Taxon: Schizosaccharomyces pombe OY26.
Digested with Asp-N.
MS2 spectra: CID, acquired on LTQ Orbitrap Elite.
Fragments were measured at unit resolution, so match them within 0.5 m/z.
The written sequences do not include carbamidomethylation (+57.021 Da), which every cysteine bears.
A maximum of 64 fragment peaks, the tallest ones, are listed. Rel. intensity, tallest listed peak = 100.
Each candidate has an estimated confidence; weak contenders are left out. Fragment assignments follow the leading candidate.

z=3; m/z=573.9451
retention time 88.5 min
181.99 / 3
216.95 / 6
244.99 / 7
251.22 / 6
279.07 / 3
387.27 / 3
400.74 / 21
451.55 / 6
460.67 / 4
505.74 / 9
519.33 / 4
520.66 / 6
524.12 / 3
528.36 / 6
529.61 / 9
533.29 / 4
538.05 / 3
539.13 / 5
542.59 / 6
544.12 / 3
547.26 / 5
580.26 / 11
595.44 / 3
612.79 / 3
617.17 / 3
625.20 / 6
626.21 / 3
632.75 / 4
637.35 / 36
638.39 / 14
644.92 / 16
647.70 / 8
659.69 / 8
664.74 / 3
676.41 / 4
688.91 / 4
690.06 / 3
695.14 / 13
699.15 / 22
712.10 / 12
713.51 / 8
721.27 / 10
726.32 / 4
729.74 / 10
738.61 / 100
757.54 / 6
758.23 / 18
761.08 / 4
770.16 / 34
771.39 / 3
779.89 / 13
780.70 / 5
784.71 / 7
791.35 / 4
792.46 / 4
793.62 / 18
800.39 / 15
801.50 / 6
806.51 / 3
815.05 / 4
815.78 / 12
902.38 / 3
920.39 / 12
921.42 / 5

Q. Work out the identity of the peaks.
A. y1 at 181.99, b2 at 244.99, y6(2+) at 400.74, b8(2+) at 460.67, y4 at 580.26, y9(2+) at 595.44, y5 at 637.35, y5 isotope at 638.39, y10(2+) at 659.69, y11(2+) at 695.14, y12(2+) at 738.61, b13(2+) at 770.16, b7 at 791.35, y6 at 800.39, y6 isotope at 801.50, b8-H2O at 902.38, b8 at 920.39, b8 isotope at 921.42

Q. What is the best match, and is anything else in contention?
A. DESAKLFEYGERLY [confident]